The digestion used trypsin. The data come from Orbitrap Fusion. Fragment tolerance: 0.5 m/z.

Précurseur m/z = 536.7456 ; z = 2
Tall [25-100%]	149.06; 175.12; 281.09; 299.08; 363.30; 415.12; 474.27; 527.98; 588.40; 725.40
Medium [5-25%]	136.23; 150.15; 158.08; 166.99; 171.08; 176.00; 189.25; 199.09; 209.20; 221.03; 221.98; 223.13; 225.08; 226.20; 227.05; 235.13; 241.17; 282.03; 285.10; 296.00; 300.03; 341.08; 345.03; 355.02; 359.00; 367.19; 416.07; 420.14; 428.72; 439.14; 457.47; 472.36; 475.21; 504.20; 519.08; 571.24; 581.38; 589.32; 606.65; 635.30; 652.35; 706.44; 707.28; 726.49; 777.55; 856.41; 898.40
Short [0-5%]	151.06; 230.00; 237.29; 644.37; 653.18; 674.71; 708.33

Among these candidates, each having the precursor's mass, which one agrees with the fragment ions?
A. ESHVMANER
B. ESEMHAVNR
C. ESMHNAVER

Answer: C, ESMHNAVER.

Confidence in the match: 0.99
Fragment annotation: 175.12 y1 +R, 474.27 y4 +AVE, 588.40 y5 +N, 725.40 y6 +H, 363.30 y6 2+, 856.41 y7 +M, 428.72 y7 2+, 472.36 y8 2+ +S, 898.40 b8, 158.08 y1-NH3, 199.09 b2-H2O, 652.35 b6-H2O, 189.25 a2, 571.24 y5-NH3 or a5, 527.98 prec-H2O 2+, 475.21 y4 isotope, 589.32 y5 isotope, 726.49 y6 isotope